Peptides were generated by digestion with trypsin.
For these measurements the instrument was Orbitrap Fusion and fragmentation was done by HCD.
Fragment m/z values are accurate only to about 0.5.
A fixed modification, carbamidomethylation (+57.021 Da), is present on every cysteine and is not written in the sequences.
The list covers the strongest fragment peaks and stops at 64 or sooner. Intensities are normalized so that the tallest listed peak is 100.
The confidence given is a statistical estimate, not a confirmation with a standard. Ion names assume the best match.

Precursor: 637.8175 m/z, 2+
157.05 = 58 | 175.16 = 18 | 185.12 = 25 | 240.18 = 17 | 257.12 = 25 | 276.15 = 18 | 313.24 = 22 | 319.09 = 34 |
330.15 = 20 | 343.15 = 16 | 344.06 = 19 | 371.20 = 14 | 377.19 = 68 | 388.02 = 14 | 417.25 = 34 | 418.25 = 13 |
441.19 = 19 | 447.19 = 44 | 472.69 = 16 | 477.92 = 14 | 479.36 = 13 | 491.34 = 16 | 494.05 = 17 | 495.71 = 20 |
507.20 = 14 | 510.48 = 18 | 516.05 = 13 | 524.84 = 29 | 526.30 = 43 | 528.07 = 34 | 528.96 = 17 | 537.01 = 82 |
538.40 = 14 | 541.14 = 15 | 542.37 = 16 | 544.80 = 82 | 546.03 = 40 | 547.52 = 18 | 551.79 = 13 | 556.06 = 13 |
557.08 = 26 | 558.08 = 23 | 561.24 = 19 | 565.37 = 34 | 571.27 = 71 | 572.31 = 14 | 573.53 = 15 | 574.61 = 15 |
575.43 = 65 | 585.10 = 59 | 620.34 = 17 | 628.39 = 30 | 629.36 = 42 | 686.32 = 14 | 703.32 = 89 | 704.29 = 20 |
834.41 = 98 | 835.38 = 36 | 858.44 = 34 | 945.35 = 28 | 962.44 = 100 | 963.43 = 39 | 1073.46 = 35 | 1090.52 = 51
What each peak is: y(1) = 175.16 | y(3) = 319.09 | y(4) = 447.19 | y(5) = 575.43 | y(6) = 703.32 | y(7) = 834.41 | y(8) = 962.44 | y(9) = 1090.52 | b(2) = 185.12 | b(3) = 313.24 | b(4) = 441.19 | y(6)-NH3 = 686.32 | a(2) or y(1)-H2O = 157.05 | y(6) iso1 = 704.29 | y(7) iso1 = 835.38 | y(8) iso1 = 963.43
Rank 1: ALQQMQQQGSR (confidence 99%)
PTMs: none; Formula: C50H87N19O18S; Monoisotopic mass: 1273.6197 Da; Precursor error: +0.6 ppm; Share of listed intensity explained: 36%; Backbone bonds with an ion: 8 of 10; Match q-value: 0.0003; Neutral mass: 1273.620 Da; Stretches of unproven order: A1-L2, G9-S10